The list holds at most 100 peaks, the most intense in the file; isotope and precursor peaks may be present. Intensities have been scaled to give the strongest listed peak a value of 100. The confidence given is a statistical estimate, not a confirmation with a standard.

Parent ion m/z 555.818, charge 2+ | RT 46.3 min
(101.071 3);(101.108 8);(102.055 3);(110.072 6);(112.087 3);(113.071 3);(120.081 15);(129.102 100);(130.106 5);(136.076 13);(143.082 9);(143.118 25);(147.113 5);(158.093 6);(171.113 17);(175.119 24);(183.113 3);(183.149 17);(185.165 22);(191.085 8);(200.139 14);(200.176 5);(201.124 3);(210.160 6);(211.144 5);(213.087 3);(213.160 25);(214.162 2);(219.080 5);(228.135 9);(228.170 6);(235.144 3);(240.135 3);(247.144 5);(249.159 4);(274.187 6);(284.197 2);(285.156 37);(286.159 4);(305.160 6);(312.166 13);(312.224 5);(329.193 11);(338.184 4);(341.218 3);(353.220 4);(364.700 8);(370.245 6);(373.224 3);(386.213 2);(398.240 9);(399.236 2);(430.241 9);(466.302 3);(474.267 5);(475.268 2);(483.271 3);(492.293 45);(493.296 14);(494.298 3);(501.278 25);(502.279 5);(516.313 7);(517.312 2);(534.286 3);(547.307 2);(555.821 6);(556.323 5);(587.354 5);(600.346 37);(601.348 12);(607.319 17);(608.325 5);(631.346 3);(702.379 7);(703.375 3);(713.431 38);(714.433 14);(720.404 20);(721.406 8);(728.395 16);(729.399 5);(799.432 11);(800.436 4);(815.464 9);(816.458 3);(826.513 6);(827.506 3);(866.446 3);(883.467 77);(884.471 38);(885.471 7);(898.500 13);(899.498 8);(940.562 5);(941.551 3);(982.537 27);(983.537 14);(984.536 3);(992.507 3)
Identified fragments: a1 = 101.108; Imm-R-NH3 = 112.087; Imm-F = 120.081; Imm-Y = 136.076; y1-NH3 = 158.093; y1 = 175.119; a2 = 200.176; b2-H2O = 210.160; b2-NH3 = 211.144; b2 = 228.170; y2-NH3 = 305.160; b3-H2O = 373.224; y4 = 492.293; y4 isotope = 493.296; y4 2nd isotope = 494.298; p-NH3++ = 547.307; p++ = 555.821; p++ isotope = 556.323; y5 = 607.319; y5 isotope = 608.325; y6 = 720.404; y6 isotope = 721.406; y7-NH3 = 866.446; y7 = 883.467; y7 isotope = 884.471; y7 2nd isotope = 885.471; y8 = 982.537; y8 isotope = 983.537; y8 2nd isotope = 984.536
Putative peptide: KVYLDGLFR
Reliability: firm
Runners-up: none in contention
PTMs: none
Calculated monoisotopic mass: 1109.6233 Da
Matched intensity: 36%
Cleavages seen: 6 of 8
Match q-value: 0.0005
Residues whose order the peaks leave open: G6-F8

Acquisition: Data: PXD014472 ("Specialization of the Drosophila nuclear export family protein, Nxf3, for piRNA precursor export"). Sample from Drosophila melanogaster. Sample conditions: strain: w1118; material: ovary; genotype: wild type (control); time: 3-5 days old; treatment: Nxf3 immunoprecipitation; extract: anti-Nxf3 immunoprecipitate, on-bead trypsin digest. Proteolysis was carried out with trypsin. The fragmentation method was HCD, and the measurements were made on Q Exactive HF.